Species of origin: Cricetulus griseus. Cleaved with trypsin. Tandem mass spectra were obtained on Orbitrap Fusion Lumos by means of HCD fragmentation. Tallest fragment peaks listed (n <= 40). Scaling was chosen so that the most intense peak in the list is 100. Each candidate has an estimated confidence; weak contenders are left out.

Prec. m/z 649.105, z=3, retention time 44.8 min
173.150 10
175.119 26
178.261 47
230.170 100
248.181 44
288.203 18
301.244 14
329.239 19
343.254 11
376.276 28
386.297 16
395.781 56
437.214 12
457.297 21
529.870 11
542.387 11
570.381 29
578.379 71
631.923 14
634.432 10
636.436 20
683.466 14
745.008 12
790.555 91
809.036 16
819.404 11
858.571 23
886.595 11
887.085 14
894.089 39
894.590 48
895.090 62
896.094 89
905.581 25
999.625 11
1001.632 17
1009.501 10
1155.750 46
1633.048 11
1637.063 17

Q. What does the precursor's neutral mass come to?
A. The m/z less the proton mass (1.00728), all multiplied by 3, is 1944.293 Da.

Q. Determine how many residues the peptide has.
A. The peptide has 9 residues.

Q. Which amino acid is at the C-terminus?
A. K = lysine.

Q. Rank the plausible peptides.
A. [TMT6plex]-VQLIK[TMT6plex]N[Deamidated]GK[TMT6plex]K[TMT6plex] - very strong, 99%

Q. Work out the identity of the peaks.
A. 230.17 intact tag, 790.56 y3, 578.38 b6++, 395.78 y3++, 1155.75 b6, 570.38 b3, 376.28 y1, 905.58 y4, 457.30 b2, 329.24 b1, 809.04 y8++, 683.47 b4, 301.24 a1, 631.92 y5++, 745.01 y7++, 542.39 a3

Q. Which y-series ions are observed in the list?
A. y1, y3, y4, y5, y7 and y8.

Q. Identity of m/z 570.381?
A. Ion b3 is the peak at m/z 570.381: the first 3 residues (VQL), charge 1+.

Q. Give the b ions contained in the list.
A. b1, b2, b3, b4 and b6.